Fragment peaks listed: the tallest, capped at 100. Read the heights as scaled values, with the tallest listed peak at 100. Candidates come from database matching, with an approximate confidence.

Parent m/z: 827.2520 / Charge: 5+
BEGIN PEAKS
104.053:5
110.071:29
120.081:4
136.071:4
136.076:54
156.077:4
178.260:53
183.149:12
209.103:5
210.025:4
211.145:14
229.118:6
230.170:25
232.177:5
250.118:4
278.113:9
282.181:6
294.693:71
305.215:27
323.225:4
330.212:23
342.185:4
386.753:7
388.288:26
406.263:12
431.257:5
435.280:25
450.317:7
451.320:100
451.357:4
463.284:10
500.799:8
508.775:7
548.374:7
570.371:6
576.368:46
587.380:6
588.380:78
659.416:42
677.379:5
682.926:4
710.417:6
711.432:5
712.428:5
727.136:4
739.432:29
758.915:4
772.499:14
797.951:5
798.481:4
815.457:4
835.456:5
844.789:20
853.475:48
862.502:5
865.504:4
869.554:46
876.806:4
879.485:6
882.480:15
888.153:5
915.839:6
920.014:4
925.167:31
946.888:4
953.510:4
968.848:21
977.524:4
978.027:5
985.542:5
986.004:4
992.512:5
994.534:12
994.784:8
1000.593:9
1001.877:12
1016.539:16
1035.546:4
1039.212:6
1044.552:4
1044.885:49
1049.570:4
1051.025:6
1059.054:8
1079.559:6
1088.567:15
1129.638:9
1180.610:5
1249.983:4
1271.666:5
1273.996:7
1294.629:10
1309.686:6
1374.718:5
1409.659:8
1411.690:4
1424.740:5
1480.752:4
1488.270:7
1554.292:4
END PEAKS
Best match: (tmtpro)-TGLYNYYDDEK(tmtpro)EK(tmtpro)LQMVEMPLAHK(tmtpro) 99%
Modifications: a TMTpro tag on the N-terminus, a TMTpro tag on K11, a TMTpro tag on K13 and a TMTpro tag on K24; Precursor error: +1.7 ppm; Intensity explained: 72%; Bond coverage: 20 of 23; Protein: Serpin H1 (Serpinh1, P19324); Residues: 239-262; Order taken from the database: Y7-D8, E10-K11, E12-K13
Peak labels:
104.05 Imm-M
110.07 Imm-H
136.08 Imm-Y
183.15 int. PL-CO
209.10 int. AH
211.15 int. PL
229.12 int. VE
250.12 int. YN-CO
278.11 int. YN
282.18 int. PLA
294.69 y2²⁺
305.22 cleaved tag
330.21 y3²⁺
342.19 int. MPL
386.75 y4²⁺
406.26 b1
435.28 y5²⁺
451.32 y1
463.28 b2
500.80 y6²⁺
548.37 a3
570.37 y2-H2O
576.37 b3
588.38 y2
659.42 y3
677.38 int. DEK(tmtpro)
711.43 a4
739.43 b4
772.50 y4
844.79 b13³⁺
853.48 b5
869.55 y5
882.48 b14³⁺
925.17 b15³⁺
968.85 b16³⁺
986.00 b11²⁺
1000.59 y6
1001.88 b17³⁺
1016.54 b6
1044.89 b18³⁺
1088.57 b19³⁺
1129.64 y7
1294.63 b8
1409.66 b9

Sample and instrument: Organism(s): Mus musculus. Recorded for this sample: material: heart. Proteolysis was carried out with trypsin. Fragmentation was carried out by HCD, with Orbitrap Fusion Lumos as the instrument.